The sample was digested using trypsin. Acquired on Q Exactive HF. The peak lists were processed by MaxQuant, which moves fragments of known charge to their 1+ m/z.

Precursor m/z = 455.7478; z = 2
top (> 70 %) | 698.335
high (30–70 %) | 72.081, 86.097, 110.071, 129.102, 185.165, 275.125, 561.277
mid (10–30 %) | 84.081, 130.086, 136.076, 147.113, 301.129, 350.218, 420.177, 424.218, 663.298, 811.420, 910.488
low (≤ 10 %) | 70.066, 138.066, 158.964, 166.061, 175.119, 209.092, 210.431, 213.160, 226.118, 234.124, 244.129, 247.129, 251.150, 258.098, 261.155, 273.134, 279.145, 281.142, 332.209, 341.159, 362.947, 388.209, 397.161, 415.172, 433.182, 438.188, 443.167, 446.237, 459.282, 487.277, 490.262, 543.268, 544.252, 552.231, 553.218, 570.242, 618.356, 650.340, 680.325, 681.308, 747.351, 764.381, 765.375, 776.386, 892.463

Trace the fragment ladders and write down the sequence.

Precursor at m/z 455.7478 and 2+, hence neutral mass 909.481 Da.

From a start of water plus a proton (19.018), the y ions read from the C-terminal end:
y1 147.113: +128.095 = K
y2 261.155: +114.042 = N
y3 424.218: +163.063 = Y
y4 561.277: +137.059 = H
y5 698.335: +137.058 = H
y6 811.420: +113.085 = L/I
Whole peptide (MH+) minus the last y ion: 99.07 = V

b fragments, read from the N-terminus, starting with one proton (1.007):
b2 213.160: +212.153 = maybe L/I + V; order not shown
b3 350.218: +137.058 = H
b4 487.277: +137.059 = H
b5 650.340: +163.063 = Y
b6 764.381: +114.041 = N
End of the b ladder to MH+ - H2O: 128.10 = K

VIHHYNK, calculated mass 909.482 Da, is the peptide that was matched. The masses do not tell L from I, so that choice is not read from the ladders.

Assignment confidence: firm
What each peak is: 72.081 immonium V, 84.081 immonium K-NH3, 86.097 immonium L/I, 110.071 immonium H, 129.102 y(1)-H2O, 130.086 y(1)-NH3, 136.076 immonium Y, 147.113 y(1), 185.165 a(2), 213.160 b(2), 244.129 y(2)-NH3, 247.129 int. HH-CO, 251.150 int. IH, 261.155 y(2), 273.134 int. HY-CO, 275.125 int. HH, 281.142 y(4)++, 301.129 int. HY, 332.209 b(3)-H2O, 341.159 y(5)-NH3++, 350.218 b(3), 388.209 int. IHH, 415.172 int. HYN, 424.218 y(3), 438.188 int. HHY, 459.282 a(4), 487.277 b(4), 543.268 y(4)-H2O, 544.252 y(4)-NH3, 552.231 int. HHYN, 561.277 y(4), 650.340 b(5), 681.308 y(5)-NH3, 698.335 y(5), 747.351 b(6)-NH3, 764.381 b(6), 811.420 y(6), 910.488 parent